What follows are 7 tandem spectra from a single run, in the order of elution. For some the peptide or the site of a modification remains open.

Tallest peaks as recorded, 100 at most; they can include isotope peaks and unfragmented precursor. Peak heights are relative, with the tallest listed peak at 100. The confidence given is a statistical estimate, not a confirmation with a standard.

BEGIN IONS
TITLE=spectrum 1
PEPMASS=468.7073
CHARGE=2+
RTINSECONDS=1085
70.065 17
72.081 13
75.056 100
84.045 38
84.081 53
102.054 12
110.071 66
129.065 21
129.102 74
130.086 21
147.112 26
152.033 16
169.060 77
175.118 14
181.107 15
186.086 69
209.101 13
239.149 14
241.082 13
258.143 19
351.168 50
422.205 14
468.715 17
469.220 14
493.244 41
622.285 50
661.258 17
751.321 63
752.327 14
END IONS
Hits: {"GQEEAACTK": "near certain"}
Peak assignments: y1 (147.112) | y3 (351.168) | y4 (422.205) | y5 (493.244) | y6 (622.285) | y7 (751.321) | b2 (186.086) | y1-H2O (129.102) | y1-NH3 (130.086) | b2-NH3 (169.060) | immonium E-H2O (84.045) | immonium K-NH3 (84.081) | immonium E (102.054) | y7 iso1 (752.327)

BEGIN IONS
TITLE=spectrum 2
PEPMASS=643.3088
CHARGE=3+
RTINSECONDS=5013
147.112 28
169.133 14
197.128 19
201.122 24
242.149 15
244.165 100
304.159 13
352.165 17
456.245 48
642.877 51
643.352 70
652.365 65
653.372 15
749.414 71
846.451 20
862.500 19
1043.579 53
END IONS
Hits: {"VTDTQEAEC(+57.02)AGLPVPDPK via the M+1 peak": "very likely"}
Peak assignments: y1 (147.112) | y2 (244.165) | y4 (456.245) | y6 (652.365) | b2 (201.122) | internal PV-CO (169.133) | internal PV (197.128) | internal AGL (242.149) | y6 iso1 (653.372)

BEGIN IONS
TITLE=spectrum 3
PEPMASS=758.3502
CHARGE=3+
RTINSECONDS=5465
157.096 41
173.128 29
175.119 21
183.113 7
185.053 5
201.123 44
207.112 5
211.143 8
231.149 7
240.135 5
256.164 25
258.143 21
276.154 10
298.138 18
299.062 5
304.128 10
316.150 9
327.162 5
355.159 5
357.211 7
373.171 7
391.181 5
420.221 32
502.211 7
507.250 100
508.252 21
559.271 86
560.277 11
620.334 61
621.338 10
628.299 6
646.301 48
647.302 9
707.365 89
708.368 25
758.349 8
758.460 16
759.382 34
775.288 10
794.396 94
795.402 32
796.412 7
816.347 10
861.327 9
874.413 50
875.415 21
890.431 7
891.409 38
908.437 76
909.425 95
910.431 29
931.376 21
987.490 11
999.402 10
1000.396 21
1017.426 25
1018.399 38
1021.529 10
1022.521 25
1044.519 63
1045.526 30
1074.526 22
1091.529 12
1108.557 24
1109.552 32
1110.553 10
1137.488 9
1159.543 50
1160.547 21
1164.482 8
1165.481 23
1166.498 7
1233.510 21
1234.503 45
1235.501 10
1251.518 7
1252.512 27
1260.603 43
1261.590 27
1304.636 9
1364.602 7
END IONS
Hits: {"GVSGDRDEN(+0.98)SFSLNSSLSSSAR": "very likely"}
Peak assignments: y1 (175.119) | y4 (420.221) | y5 (507.250) | y6 (620.334) | y7 (707.365) | y8 (794.396) | y9 (908.437) | y10 (1021.529) | y11 (1108.557) | b2 (157.096) | b8 (816.347) | b9 (931.376) | b10 (1018.399) | b11 (1165.481) | b12 (1252.512) | y9-H2O (890.431) | y9-NH3 (891.409) | y11-NH3 (1091.529) | b10-H2O (1000.396) | b12-H2O (1234.503) | precursor+++ (758.349) | internal SL-CO (173.128) | internal SL-H2O (183.113) | internal SL (201.123) | y5 iso1 (508.252) | y6 iso1 (621.338) | y7 iso1 (708.368) | y8 iso1 (795.402) | y8 iso2 (796.412) | y11 iso1 (1109.552) | y11 iso2 (1110.553) | b12-H2O iso1 (1235.501)

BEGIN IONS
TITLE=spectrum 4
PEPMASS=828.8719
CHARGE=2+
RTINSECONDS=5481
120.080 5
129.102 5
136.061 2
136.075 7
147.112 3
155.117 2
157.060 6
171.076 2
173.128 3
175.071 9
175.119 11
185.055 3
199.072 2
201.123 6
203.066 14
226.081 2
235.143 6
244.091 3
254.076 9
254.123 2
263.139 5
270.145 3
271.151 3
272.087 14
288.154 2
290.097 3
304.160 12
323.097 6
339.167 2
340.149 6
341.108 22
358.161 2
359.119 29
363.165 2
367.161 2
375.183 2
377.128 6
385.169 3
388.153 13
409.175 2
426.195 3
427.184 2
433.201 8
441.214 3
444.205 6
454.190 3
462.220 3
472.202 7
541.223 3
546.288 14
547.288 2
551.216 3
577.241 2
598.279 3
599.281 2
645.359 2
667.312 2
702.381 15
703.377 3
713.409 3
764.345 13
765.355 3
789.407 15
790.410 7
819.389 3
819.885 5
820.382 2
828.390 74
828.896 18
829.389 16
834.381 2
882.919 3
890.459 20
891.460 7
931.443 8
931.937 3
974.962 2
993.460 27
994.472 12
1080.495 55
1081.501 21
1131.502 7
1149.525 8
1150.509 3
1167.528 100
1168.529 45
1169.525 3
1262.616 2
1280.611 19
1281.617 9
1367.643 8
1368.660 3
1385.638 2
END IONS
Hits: {"DSSSLSSCTSGVLEER": "near certain"}
Peak assignments: y1 (175.119) | y2 (304.160) | y3 (433.201) | y4 (546.288) | y5 (645.359) | y6 (702.381) | y7 (789.407) | y8 (890.459) | y9 (993.460) | y10 (1080.495) | y11 (1167.528) | y12 (1280.611) | y13 (1367.643) | b2 (203.066) | b3 (290.097) | b4 (377.128) | b6 (577.241) | y11-H2O (1149.525) | y11-NH3 (1150.509) | y12-H2O (1262.616) | b2-H2O (185.055) | b3-H2O (272.087) | b4-H2O (359.119) | b5-H2O (472.202) | a2 (175.071) | internal SL-CO (173.128) | internal SL (201.123) | internal SSL-H2O (270.145) | internal SSL (288.154) | y4 iso1 (547.288) | y7 iso1 (790.410) | y8 iso1 (891.460) | y9 iso1 (994.472) | y10 iso1 (1081.501) | y11 iso1 (1168.529) | y11 iso2 (1169.525) | y12 iso1 (1281.617)

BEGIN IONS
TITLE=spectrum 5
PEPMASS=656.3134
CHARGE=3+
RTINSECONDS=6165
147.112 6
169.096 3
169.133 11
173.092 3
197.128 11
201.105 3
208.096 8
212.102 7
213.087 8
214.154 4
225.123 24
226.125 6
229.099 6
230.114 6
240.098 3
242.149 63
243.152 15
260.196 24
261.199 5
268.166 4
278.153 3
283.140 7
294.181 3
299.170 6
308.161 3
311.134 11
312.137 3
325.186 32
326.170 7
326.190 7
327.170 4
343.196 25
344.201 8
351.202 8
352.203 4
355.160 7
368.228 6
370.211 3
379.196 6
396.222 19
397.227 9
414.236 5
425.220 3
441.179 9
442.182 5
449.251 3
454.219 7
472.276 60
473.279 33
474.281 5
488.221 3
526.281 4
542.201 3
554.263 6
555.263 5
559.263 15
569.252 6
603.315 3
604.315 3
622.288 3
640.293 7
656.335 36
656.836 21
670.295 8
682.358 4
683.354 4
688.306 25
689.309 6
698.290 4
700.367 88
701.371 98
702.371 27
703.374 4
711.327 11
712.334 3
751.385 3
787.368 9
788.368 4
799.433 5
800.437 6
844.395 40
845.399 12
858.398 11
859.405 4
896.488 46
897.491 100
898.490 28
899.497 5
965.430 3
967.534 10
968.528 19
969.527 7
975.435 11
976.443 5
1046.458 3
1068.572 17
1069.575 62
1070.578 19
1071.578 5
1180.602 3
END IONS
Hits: no peptide assigned

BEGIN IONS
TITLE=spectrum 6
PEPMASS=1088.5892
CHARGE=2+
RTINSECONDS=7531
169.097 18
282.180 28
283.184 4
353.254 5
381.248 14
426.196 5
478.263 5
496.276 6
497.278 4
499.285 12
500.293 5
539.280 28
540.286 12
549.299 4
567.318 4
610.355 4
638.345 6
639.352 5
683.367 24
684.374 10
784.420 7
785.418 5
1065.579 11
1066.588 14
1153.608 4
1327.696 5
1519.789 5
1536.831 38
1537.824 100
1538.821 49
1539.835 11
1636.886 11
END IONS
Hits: {"DAAPALVPLSSSPLATPSPPGTK via the M+2 peak": "very likely"}
Peak assignments: y5 (499.285) | y7 (683.367) | y8 (784.420) | y11 (1065.579) | y16 (1536.831) | b5 (426.196) | b6 (539.280) | b7 (638.345) | y16-NH3 (1519.789) | a7 (610.355) | internal PAL (282.180) | internal PALV (381.248) | internal PAL iso1 (283.184) | b6 iso1 (540.286) | b7 iso1 (639.352) | y7 iso1 (684.374) | y8 iso1 (785.418) | y11 iso1 (1066.588) | y16 iso1 (1537.824) | y16 iso2 (1538.821) | y16 iso3 (1539.835)

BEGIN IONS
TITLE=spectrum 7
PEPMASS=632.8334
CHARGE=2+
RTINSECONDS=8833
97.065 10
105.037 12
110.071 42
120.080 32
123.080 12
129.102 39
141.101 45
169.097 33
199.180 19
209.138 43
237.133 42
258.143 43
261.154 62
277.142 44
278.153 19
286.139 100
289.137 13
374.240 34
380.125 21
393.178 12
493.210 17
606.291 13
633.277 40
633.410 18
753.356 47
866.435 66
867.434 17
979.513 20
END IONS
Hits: {"DGIILCEFINK": "near certain"}
Peak assignments: y2 (261.154) | y3 (374.240) | y6 (753.356) | y7 (866.435) | y8 (979.513) | b3 (286.139) | y1-H2O (129.102) | a3 (258.143) | internal CEF (380.125) | internal LCEF (493.210) | immonium F (120.080) | y7 iso1 (867.434)

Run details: Organisms in this study: Macaca mulatta and Rattus norvegicus. Recorded for this sample: material: dorsolateral prefrontal cortex; time: 7 years of age; age group: young; extract: heat-stable fraction, total lysate (unenriched). Peptides were produced with trypsin as the protease. Measured on Q Exactive.